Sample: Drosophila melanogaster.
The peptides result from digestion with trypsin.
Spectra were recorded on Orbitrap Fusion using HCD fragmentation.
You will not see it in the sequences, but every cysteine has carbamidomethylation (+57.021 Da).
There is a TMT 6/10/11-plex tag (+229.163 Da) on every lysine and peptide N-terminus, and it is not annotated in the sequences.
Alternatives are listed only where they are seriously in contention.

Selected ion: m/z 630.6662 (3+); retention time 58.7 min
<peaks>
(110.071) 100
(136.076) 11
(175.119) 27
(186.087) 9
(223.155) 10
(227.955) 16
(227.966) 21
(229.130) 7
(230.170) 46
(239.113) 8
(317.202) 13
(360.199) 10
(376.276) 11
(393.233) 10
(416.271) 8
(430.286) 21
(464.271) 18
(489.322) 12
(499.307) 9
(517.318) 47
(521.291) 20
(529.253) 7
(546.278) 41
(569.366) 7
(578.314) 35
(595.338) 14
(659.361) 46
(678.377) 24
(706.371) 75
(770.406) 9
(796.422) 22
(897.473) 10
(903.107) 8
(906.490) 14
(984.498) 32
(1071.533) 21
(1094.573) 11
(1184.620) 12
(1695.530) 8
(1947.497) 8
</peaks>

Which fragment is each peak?
110.07 Imm-H, 706.37 b5, 659.36 y5, 230.17 whole tag, 546.28 y4, 578.31 b4, 984.50 y8, 175.12 y1, 678.38 a5, 796.42 y6, 1071.53 y9, 521.29 b3, 464.27 b2, 906.49 b7, 1184.62 y10, 1094.57 b9, 136.08 Imm-Y, 360.20 y3, 897.47 y7, 393.23 b1, 186.09 internal GQ, 239.11 internal TH, 529.25 y4-NH3, 229.13 y2-NH3

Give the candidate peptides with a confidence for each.
YAGGQLSSTHIWNAR
Assignment confidence: almost certain

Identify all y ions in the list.
y1, y3, y4, y5, y6, y7, y8, y9 and y10.

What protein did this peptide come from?
ER membrane protein complex subunit 1 (EMC1, Q9VHY6), residues 606 to 620; number of other genes with the same peptide: 1.

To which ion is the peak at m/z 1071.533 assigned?
mz=1071.533; ion=y9; description=the last 9 residues (SSTHIWNAR), charge 1+

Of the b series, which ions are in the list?
b1, b2, b3, b4, b5, b7 and b9.